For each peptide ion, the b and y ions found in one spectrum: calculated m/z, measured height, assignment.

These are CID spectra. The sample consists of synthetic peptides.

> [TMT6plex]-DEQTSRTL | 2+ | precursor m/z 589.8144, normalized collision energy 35
345.197 25 b1
389.251 6 y3
474.240 100 b2
476.283 12 y4
524.267 25 b7(2+)
577.330 25 y5
602.298 12 b3
703.346 9 b4
705.389 16 y6
790.378 9 b5
834.432 41 y7

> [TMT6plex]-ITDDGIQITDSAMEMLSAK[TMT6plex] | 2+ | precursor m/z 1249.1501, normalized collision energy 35
376.276 17 y1
444.302 3 b2
447.313 11 y2
534.345 19 y3
559.329 41 b3
647.429 17 y4
656.328 5 y10(2+)
674.356 89 b4
706.852 2 y11(2+)
731.377 26 b5
778.469 19 y5
827.423 2 y13(2+)
844.461 40 b6
907.512 17 y6
972.520 49 b7
1038.552 14 y7
1078.027 6 y18(2+)
1085.604 29 b8
1109.590 11 y8
1186.652 11 b9
1196.622 100 y9
1301.679 61 b10
1311.649 19 y10
1388.711 5 b11
1412.696 46 y11
1459.748 12 b12
1525.780 17 y12
1590.788 8 b13
1653.839 26 y13
1719.831 7 b14
1766.923 4 y14
1823.944 74 y15
1850.871 11 b15
1938.971 23 y16
1963.955 15 b16

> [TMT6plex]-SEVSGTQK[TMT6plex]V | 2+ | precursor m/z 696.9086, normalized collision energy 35
317.202 15 b1
381.240 2 y5(2+)
424.756 2 y6(2+)
446.245 48 b2
474.290 4 y7(2+)
475.344 22 y2
538.811 6 y8(2+)
545.313 30 b3
603.403 15 y3
632.345 28 b4
638.369 100 b8(2+)
689.367 4 b5
704.450 8 y4
761.472 30 y5
790.414 11 b6
848.504 57 y6
918.473 15 b7
947.572 37 y7
1076.615 12 y8

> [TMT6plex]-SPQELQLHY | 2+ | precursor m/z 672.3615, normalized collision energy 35
317.202 7 b1
319.140 28 y2
401.708 1 y6(2+)
414.255 1 b2
432.224 8 y3
514.264 5 y8(2+)
542.314 6 b3
560.283 6 y4
581.825 100 b8(2+)
784.440 11 b5
802.409 1 y6
912.499 39 b6
1025.583 83 b7
1027.521 18 y8

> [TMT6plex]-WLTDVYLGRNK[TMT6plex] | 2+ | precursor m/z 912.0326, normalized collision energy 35
376.276 9 y1
416.250 23 b1
490.319 6 y2
529.334 17 b2
539.832 34 y7(2+)
597.346 3 y8(2+)
630.381 10 b3
646.420 2 y3
647.869 5 y9(2+)
667.377 15 b9(2+)
703.441 18 y4
704.411 8 y10(2+)
724.398 10 b10(2+)
745.408 100 b4
816.525 16 y5
844.477 21 b5
979.589 27 y6
1007.540 12 b6
1078.657 94 y7
1120.624 11 b7
1177.646 3 b8
1193.684 14 y8
1294.732 24 y9
1333.747 7 b9
1407.816 22 y10
1447.790 6 b10

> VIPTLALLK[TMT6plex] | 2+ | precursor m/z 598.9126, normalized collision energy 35
337.244 2 y4(2+)
376.276 37 y1
411.260 2 b4
489.360 27 y2
492.836 100 y7(2+)
524.344 8 b5
549.378 1 y8(2+)
673.481 9 y4
708.465 20 b7
786.565 1 y5
821.549 28 b8
984.665 5 y7

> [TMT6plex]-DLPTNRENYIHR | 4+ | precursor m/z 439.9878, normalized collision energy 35
156.593 5 y2(2+)
175.119 12 y1
213.135 5 y3(2+)
294.666 13 y4(2+)
312.178 100 y2
329.842 1 y7(3+)
345.197 61 b1
351.688 6 y5(2+)
367.856 2 y8(3+)
416.209 1 y6(2+)
425.262 42 y3
433.890 14 y10(3+)
458.281 43 b2
463.766 2 b6(2+)
471.585 35 y11(3+)
494.260 4 y7(2+)
528.288 11 b7(2+)
551.281 50 y8(2+)
585.309 52 b8(2+)
588.325 4 y4
601.805 32 y9(2+)
650.331 10 y10(2+)
666.841 67 b9(2+)
702.368 1 y5
723.383 6 b10(2+)

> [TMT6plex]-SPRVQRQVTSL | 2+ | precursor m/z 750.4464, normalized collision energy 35
317.202 8 b1
320.182 1 y3
477.296 15 b6(2+)
541.325 12 b7(2+)
547.309 2 y5
570.356 10 b3
590.859 6 b8(2+)
592.349 26 y10(2+)
641.383 9 b9(2+)
669.424 6 b4
684.899 100 b10(2+)
703.410 6 y6
797.483 4 b5
831.468 4 y7
930.537 11 y8
953.584 5 b6
1183.691 3 y10

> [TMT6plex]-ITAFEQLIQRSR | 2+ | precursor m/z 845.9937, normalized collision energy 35
262.151 5 y2
343.254 57 b1
418.252 10 y3
444.302 33 b2
515.339 29 b3
546.311 10 y4
588.828 5 y9(2+)
624.346 14 y10(2+)
659.395 14 y5
662.407 48 b4
674.870 19 y11(2+)
715.422 57 b10(2+)
758.938 48 b11(2+)
772.479 19 y6
791.450 100 b5
900.537 57 y7
919.509 33 b6
1029.580 10 y8
1032.593 43 b7
1145.677 43 b8
1176.648 10 y9
1247.686 10 y10
1273.735 14 b9
1348.733 14 y11
1429.836 14 b10
1516.869 29 b11

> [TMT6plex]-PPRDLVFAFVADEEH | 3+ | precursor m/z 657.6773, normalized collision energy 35
285.119 3 y2
348.206 8 b4(2+)
404.748 1 b5(2+)
414.162 3 y3
454.282 4 b6(2+)
527.816 8 b7(2+)
529.189 4 y4
563.335 18 b8(2+)
580.377 1 b3
582.272 2 y10(2+)
600.226 10 y5
636.869 22 b9(2+)
638.814 7 y11(2+)
686.403 28 b10(2+)
695.404 4 b4
696.328 2 y12(2+)
699.294 4 y6
721.922 10 b11(2+)
779.435 94 b12(2+)
808.488 2 b5
822.904 1 y14(2+)
843.956 68 b13(2+)
846.363 4 y7
907.556 22 b6
908.478 100 b14(2+)
917.400 5 y8
1054.625 2 b7
1064.468 2 y9
1125.662 3 b8
1272.730 3 b9

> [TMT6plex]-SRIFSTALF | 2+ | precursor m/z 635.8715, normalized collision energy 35
279.170 4 y2
367.232 1 b4(2+)
410.748 2 b5(2+)
461.271 16 b6(2+)
473.303 2 b2
496.790 70 b7(2+)
538.287 2 y5
553.332 100 b8(2+)
586.387 1 b3
733.456 2 b4
921.536 3 b6
992.573 23 b7
1105.657 6 b8

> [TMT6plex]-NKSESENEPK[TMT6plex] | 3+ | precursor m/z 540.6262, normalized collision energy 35
237.168 5 y2(2+)
301.689 1 y3(2+)
344.213 1 b1
358.711 2 y4(2+)
376.276 5 y1
388.211 2 b5(2+)
423.232 1 y5(2+)
452.732 5 b6(2+)
466.748 4 y6(2+)
472.308 9 b2
473.328 68 y2
509.754 20 b7(2+)
531.269 100 y7(2+)
559.340 1 b3
574.785 63 y8(2+)
602.371 6 y3
622.801 2 b9(2+)
638.833 1 y9(2+)
688.383 7 b4
716.414 3 y4
775.415 1 b5
904.457 3 b6
932.489 1 y6
1147.543 1 b8